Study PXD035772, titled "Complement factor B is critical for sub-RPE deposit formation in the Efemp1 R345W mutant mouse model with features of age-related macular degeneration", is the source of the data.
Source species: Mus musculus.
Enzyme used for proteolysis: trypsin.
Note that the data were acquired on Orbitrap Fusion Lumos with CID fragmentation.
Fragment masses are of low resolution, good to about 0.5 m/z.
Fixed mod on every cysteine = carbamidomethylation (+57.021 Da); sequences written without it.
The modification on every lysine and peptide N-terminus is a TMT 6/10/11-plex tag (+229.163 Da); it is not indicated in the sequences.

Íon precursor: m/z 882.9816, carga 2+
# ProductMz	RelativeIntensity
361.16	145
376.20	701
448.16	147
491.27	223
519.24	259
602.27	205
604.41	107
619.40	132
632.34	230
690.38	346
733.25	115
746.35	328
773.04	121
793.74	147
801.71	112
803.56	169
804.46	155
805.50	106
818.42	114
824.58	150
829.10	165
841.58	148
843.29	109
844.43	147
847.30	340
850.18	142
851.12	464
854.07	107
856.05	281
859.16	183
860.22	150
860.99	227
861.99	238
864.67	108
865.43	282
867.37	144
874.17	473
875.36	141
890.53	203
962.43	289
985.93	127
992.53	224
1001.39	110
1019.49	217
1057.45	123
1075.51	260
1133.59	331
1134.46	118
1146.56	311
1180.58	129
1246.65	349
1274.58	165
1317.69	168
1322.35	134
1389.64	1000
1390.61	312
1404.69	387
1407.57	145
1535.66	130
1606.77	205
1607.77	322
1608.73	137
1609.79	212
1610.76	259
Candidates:
1. MSALNESLAQDK (prob. 99%)
Modified residues: only the fixed ones
Elemental formula: C69[13C]8H131N17[15N]2O25S
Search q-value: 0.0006
Source protein: Rootletin (Crocc, Q8CJ40)
Position in protein: 742-753
Species: Mus musculus
Peaks accounted for: b(1) (361.16), y(1) (376.20), b(2) (448.16), y(2) or a(3) (491.27), b(3) (519.24), y(3)-NH3 (602.27), a(4) (604.41), y(3) (619.40), b(4) (632.34), y(4) (690.38), b(5) (746.35), y(5) (803.56), prec-H2O++ (874.17), y(6) (890.53), b(7) (962.43), y(7) (1019.49), b(8)-H2O (1057.45), b(8) (1075.51), y(8) (1133.59), y(8) M+1 (1134.46), b(9) (1146.56), y(9) (1246.65), b(10) (1274.58), y(10) (1317.69), b(11) (1389.64), b(11) M+1 (1390.61), y(11) (1404.69)